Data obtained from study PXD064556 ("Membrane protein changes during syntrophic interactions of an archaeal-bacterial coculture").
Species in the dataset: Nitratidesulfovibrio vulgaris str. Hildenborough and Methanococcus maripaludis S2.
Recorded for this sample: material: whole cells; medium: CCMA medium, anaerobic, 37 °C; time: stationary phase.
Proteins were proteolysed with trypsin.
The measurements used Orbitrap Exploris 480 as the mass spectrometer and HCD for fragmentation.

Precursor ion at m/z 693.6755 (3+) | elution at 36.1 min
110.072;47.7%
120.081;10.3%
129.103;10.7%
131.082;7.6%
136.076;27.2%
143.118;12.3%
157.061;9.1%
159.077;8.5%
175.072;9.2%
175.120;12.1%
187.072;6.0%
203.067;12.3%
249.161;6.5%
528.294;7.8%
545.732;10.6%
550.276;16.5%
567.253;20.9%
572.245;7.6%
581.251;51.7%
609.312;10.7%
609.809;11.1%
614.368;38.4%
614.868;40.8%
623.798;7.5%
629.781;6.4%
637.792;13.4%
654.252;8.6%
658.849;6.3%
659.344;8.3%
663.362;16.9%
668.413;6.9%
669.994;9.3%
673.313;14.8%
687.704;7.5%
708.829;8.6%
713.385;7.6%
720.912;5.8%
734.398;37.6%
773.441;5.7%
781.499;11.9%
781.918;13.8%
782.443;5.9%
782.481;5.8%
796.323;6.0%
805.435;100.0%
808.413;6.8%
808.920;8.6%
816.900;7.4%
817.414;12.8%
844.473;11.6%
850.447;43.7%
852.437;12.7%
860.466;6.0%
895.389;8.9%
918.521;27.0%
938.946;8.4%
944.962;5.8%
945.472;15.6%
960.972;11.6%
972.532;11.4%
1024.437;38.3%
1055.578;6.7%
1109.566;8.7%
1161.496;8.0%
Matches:
1. ASGDDAHAAVEHIAALFNNR, probability 99%
Mods: none | Bonds covered: 13 of 19 | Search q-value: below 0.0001 | Species: Nitratidesulfovibrio vulgaris | Observed mass: 2078.005 Da
Ion assignments:
  110.072 imm H
  120.081 imm F
  131.082 a2
  159.077 b2
  175.120 y1
  187.072 int(DA)
  528.294 y9++
  550.276 y4
  572.245 b12-H2O++
  581.251 b12++
  637.792 b13++
  654.252 b7
  663.362 y5
  669.994 y19+++
  673.313 b14++
  708.829 b15++
  713.385 y13++
  734.398 y6
  781.918 y14++
  796.323 b9
  805.435 y7
  808.920 y15-NH3++
  895.389 b10
  918.521 y8
  960.972 y18++
  1024.437 b11
  1055.578 y9
  1161.496 b12